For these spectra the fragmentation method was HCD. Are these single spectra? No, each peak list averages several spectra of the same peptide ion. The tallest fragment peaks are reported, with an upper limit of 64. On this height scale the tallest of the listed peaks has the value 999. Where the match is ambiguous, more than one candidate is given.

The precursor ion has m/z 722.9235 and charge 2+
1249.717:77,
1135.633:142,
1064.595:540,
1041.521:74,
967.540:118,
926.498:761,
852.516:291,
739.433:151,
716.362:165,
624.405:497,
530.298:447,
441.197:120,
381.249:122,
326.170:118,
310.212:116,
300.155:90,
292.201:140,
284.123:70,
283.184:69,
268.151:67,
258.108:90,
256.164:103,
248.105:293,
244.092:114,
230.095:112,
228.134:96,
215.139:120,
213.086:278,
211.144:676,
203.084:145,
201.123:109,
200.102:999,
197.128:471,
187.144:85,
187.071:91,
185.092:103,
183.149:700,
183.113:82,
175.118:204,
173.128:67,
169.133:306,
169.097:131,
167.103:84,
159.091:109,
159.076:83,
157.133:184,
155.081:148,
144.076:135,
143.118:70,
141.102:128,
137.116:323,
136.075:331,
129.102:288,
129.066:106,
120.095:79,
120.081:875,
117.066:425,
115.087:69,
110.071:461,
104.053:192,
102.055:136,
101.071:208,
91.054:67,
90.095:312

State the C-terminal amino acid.
That is arginine (R).

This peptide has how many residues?
It has 14 residues.

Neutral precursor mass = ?
That works out to 1443.832 Da: (m/z − 1.00728) × 2.

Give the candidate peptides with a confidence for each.
VPLAPDIDAAIIAR(+10) - 99%

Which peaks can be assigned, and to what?
a2 169.133, b2 197.128, y2 256.164, internal DAA 258.108, internal APD 284.123, b3-H2O 292.201, internal IDA 300.155, b3 310.212, internal PDI 326.170, b4 381.249, internal PDID 441.197, y6 624.405, y7 739.433, y8 852.516, y9 967.540, y10 1064.595, y11 1135.633

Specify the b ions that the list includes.
b2, b3 and b4.